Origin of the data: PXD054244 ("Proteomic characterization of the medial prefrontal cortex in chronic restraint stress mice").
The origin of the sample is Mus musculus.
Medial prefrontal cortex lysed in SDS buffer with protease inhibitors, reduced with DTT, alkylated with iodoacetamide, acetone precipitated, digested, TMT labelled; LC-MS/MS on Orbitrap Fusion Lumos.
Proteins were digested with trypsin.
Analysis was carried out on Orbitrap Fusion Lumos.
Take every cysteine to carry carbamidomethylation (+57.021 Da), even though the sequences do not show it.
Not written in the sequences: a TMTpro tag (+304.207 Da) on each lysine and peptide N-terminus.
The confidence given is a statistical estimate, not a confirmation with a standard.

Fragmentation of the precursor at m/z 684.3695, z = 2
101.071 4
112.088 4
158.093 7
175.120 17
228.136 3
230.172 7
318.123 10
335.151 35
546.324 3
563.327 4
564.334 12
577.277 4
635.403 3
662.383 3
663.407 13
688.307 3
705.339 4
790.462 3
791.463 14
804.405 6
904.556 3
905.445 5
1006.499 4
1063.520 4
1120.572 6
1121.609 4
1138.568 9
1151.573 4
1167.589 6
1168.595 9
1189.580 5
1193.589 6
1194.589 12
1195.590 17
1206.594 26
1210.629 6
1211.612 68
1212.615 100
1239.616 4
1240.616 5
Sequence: GTTVQLECR - secure, 99%
Modified residues: only the fixed ones
Elemental formula: C50[13C]7H99N15[15N]2O19S
Share of listed intensity explained: 33%
Bonds covered: 8 of 8
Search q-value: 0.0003
Species: Mus musculus
Precursor neutral mass: 1366.724 Da
Identified fragments: 101.071 = imm. Q, 112.088 = imm. R-NH3, 158.093 = y1-NH3, 175.120 = y1, 318.123 = y2-NH3, 335.151 = y2, 546.324 = b3-H2O, 564.334 = b3, 577.277 = y4, 635.403 = a4, 663.407 = b4, 688.307 = y5-NH3, 705.339 = y5, 791.463 = b5, 804.405 = y6, 904.556 = b6, 905.445 = y7, 1006.499 = y8